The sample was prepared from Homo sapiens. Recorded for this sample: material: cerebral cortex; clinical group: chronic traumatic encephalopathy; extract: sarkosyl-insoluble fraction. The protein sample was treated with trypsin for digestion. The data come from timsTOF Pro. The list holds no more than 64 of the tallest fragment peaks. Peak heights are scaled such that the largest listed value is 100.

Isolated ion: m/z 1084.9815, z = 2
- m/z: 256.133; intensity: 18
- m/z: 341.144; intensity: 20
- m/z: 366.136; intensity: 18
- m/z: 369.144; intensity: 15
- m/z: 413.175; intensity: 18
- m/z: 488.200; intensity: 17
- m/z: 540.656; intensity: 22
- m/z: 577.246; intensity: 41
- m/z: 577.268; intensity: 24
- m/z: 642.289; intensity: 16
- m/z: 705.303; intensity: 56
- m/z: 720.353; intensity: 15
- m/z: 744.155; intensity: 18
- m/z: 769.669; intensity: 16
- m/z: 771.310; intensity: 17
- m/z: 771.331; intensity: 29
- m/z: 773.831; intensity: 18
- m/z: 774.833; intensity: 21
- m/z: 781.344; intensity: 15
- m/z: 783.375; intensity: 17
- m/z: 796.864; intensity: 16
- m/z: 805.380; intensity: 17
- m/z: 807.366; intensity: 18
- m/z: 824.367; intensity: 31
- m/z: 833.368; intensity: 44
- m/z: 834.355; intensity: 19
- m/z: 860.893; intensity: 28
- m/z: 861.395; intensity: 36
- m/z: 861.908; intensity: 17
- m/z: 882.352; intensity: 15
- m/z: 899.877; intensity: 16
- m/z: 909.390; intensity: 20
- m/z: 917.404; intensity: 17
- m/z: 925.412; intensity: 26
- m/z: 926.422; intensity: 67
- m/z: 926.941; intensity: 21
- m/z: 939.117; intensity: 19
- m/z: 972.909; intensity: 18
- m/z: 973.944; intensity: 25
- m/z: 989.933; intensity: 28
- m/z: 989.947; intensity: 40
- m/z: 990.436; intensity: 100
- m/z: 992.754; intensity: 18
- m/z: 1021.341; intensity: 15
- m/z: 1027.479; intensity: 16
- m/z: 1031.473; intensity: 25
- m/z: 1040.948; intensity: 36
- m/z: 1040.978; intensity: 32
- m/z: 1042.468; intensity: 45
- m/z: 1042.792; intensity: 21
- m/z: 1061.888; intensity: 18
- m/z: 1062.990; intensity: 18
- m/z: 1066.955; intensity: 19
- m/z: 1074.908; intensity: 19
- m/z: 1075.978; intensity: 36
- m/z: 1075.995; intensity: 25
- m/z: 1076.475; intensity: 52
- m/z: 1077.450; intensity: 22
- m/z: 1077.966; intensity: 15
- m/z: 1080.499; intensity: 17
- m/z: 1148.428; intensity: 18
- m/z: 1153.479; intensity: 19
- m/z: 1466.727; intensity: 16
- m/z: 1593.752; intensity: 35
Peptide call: AAC[Propionamide]EQLHQQQQQQQEETA, probability 99%
Modifications: propionamide on C3
Calculated mass: 2167.9553 Da
Matched intensity: 32%
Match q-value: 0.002
Protein match: Transcriptional activator protein Pur-alpha (PURA, Q00577)
Protein positions: 290-307
Measured neutral mass: 2167.948 Da
Peptide ends: one end was not made by the enzyme
Marked peaks: 577.246 is y5; 705.303 is y6; 833.368 is y7; 926.941 is y15++; 824.367 is b7; 1080.499 is b9; 796.864 is b13++; 860.893 is b14++; 925.412 is b15++; 989.933 is b16++; 1040.948 is y17-NH3++; 1031.473 is b17-H2O++; 1075.978 is parent-H2O++; 1076.475 is parent-NH3++; 488.200 is int QEET; 861.395 is b14++ iso1